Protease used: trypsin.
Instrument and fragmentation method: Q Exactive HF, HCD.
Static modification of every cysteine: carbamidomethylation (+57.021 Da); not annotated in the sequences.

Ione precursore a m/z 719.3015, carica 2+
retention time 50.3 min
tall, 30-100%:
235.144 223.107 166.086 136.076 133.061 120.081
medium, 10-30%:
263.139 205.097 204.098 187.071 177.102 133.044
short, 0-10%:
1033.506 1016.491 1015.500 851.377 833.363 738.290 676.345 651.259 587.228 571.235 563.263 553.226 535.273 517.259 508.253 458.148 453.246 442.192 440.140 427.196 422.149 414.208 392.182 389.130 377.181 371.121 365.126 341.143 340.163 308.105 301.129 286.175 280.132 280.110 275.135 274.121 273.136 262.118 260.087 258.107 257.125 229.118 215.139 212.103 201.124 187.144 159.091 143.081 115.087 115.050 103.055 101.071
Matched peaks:
166.086,y1 +F
223.107,y2 +G
280.132,y3 +G
427.196,y4 +F
587.228,y5 +C
263.139,b2 +YV
392.182,b3 +E
651.259,b6 +SGD
738.290,b7 +S
851.377,b8 +L
205.097,y2-H2O
262.118,y3-H2O
833.363,b8-H2O
235.144,a2
115.050,internal GG
201.124,internal SL
229.118,internal VE
260.087,internal SGD
274.121,internal LC
280.110,internal CF-CO
308.105,internal CF
365.126,internal CFG
389.130,internal ESGD
422.149,internal CFGG
120.081,Imm-F
133.044,Imm-C(cam)
136.076,Imm-Y
Top candidate: YVESGDSLCFGGF
Reliability: 0.99
Modified residues: only the fixed ones
Chemical formula: C64H88N14O22S
Calculated mass: 1436.5918 Da
Precursor mass error: -2.4 ppm
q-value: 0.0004